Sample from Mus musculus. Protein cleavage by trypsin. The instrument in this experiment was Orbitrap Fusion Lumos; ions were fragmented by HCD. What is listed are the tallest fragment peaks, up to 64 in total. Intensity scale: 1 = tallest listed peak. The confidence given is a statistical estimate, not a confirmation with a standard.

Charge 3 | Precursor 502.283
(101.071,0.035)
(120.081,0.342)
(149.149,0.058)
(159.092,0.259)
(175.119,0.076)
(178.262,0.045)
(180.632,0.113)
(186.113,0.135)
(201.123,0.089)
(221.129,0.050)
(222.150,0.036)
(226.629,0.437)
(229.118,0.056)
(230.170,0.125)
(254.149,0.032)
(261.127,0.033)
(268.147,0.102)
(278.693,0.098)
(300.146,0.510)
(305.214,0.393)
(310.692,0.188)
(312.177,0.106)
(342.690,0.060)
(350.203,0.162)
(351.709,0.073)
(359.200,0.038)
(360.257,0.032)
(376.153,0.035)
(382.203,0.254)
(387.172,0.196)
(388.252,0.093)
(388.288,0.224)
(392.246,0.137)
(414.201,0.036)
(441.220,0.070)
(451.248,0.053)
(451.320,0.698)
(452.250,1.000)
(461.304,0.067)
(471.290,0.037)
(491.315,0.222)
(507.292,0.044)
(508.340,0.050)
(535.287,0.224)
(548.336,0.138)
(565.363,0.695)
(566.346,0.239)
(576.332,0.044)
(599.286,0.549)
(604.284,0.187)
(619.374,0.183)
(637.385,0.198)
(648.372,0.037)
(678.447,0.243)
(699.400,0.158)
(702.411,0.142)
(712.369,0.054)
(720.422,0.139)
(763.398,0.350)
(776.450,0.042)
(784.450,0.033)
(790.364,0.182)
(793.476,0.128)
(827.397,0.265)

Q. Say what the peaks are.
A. y1 +K[+304.2071] (451.320), y2 +N (565.363), y3 +L (678.447), y4 +D (793.476), b1 +[+304.2071]-M[+15.9949] (452.250), b2 +M[+15.9949] (599.286), b3 +L (712.369), b4 +D (827.397), y2-NH3 (548.336), y4-NH3 (776.450), b2-CH4SO (535.287), b3-CH4SO (648.372), b4-CH4SO (763.398), int(M[+15.9949]LD) (376.153), cleaved tag (305.214)

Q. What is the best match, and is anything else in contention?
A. [+304.2071]-M[+15.9949]M[+15.9949]LDLNK[+304.2071]
Confidence: 99%

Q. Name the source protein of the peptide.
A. Trifunctional enzyme subunit beta, mitochondrial (Hadhb, Q99JY0), residues 183 to 189.